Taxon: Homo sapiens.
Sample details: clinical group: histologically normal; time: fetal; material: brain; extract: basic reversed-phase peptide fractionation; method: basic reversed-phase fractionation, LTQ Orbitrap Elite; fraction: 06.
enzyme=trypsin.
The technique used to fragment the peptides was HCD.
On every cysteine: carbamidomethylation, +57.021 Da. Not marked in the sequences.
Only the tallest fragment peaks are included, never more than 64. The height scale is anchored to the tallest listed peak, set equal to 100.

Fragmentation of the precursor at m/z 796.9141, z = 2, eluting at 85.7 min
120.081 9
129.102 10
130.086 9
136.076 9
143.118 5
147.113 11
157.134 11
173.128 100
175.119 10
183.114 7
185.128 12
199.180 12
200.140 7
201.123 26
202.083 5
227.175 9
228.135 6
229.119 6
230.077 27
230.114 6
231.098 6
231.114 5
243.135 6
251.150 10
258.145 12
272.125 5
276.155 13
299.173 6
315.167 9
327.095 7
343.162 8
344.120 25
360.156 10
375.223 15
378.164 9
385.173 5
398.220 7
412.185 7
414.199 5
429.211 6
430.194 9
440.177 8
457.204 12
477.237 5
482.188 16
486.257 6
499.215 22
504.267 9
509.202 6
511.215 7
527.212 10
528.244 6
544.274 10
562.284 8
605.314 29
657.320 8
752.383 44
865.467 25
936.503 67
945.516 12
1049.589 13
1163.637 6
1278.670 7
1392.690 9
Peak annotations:
147.113 → y(1)+
276.155 → y(2)+
375.223 → y(3)+
504.267 → y(4)+
605.314 → y(5)+
752.383 → y(6)+
865.467 → y(7)+
936.503 → y(8)+
1049.589 → y(9)+
1163.637 → y(10)+
1278.670 → y(11)+
1392.690 → y(12)+
201.123 → b(2)+
315.167 → b(3)+
430.194 → b(4)+
657.320 → b(6)+
129.102 → y(1)-H2O+
130.086 → y(1)-NH3+
258.145 → y(2)-H2O+
486.257 → y(4)-H2O+
183.114 → b(2)-H2O+
412.185 → b(4)-H2O+
527.212 → b(5)-NH3+
173.128 → a(2)+
157.134 → int. IA-CO
185.128 → int. IA
200.140 → int. IN-CO
202.083 → int. ND-CO
228.135 → int. IN
229.119 → int. EV
230.077 → int. ND
231.098 → int. TE
299.173 → int. NIA
343.162 → int. IND
344.120 → int. NDN
360.156 → int. FTE-H2O
378.164 → int. FTE
414.199 → int. DNIA
457.204 → int. INDN
477.237 → int. FTEV
120.081 → imm. F
Shortlist: {"SINDNIAIFTEVQ(deam)K": "99%"}
Calculated mass: 1591.8094 Da
Mass error: +2.7 ppm
Share of listed intensity explained: 76%
Backbone bonds with an ion: 12 of 13
From protein: Cytoskeleton-associated protein 4 (CKAP4, Q07065)
Protein's organism: Homo sapiens
Stretches of unproven order: S1-I2